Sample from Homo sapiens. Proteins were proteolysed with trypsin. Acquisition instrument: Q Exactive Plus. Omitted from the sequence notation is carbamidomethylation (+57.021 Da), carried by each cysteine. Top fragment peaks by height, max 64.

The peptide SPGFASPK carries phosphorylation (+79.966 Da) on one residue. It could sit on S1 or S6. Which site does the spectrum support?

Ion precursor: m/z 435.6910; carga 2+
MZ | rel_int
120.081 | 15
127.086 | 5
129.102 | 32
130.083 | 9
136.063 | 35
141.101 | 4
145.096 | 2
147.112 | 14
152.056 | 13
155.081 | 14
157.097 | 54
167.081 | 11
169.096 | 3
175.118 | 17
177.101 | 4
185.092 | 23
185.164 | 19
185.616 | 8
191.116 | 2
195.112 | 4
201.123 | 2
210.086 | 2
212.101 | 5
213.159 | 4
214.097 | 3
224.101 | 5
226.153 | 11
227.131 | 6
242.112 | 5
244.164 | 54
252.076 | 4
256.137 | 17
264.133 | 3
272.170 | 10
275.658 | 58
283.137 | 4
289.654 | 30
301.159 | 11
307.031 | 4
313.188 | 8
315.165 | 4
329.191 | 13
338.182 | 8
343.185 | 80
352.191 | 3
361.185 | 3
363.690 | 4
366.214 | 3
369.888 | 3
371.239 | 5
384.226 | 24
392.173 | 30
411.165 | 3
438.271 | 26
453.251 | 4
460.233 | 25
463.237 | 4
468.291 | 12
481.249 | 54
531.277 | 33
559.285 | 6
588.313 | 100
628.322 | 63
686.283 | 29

S6 carries the modification: SPGFAS[Phospho]PK. Modification at S6 explains b2 at 185.092, y7++ at 392.173 and y6 at 686.283; modification at S1 does not.

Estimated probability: 99%
Explained peaks:
120.081: immonium F
127.086: internal-PG-CO
129.102: y1-H2O
147.112: y1
155.081: internal-PG
157.097: a2
167.081: b2-H2O
185.092: b2
224.101: b3-H2O
226.153: y2-H2O
242.112: b3
244.164: y2
313.188: y3-H3PO4
343.185: y7-H3PO4++
384.226: y4-H3PO4
392.173: y7++
411.165: y3
588.313: y6-H3PO4
686.283: y6